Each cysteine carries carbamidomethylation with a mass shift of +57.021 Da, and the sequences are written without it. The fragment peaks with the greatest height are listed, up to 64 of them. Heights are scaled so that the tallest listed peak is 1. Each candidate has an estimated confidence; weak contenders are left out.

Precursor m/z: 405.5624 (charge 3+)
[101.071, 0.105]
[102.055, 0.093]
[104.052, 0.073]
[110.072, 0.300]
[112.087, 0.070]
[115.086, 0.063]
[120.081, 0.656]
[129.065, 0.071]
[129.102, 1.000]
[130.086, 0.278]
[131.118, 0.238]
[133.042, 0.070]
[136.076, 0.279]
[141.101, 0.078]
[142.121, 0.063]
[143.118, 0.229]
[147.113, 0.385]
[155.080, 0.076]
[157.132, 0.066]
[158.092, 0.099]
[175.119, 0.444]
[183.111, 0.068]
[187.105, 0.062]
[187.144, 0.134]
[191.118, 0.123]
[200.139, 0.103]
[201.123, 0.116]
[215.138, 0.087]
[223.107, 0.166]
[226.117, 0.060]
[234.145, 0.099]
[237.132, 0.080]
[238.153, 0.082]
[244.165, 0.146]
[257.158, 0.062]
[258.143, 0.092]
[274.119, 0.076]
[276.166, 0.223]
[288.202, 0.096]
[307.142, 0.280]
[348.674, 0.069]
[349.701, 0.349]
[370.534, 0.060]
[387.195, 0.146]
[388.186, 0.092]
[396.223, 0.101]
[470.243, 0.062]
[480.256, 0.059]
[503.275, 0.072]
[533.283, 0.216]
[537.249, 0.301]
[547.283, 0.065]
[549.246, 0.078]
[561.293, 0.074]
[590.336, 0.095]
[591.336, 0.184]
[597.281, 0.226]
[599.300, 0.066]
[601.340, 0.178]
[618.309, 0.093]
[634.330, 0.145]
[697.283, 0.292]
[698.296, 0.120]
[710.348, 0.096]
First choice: [+27.9949]-VKVNKDDIQK - 30%; or VKVNK[+27.9949]DDIQK - 5%; or none of these - 65%
The doubt is over which residue is modified.
Fragment annotation (best match): 101.071 -> imm. Q, 129.102 -> y1-H2O, 130.086 -> y1-NH3, 147.113 -> y1, 238.153 -> b2-H2O, 257.158 -> y2-H2O, 258.143 -> y2-NH3, 480.256 -> y8++, 503.275 -> y4, 618.309 -> y5

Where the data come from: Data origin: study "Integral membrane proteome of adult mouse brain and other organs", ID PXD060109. This sample is of Mus musculus origin. Membrane preparations extracted with 100 mM Na2CO3 pH 11, pellets solubilized in ComplexioLyte91, short SDS-PAGE, in-gel tryptic digestion; nanoLC C18 reversed-phase, LTQ Orbitrap XL (also Q Exactive HF-X), label-free quantification. The sample: genotype: wild type; material: spleen; extract: integral membrane fraction (carbonate-extracted); time: adult. Proteins were proteolysed with trypsin.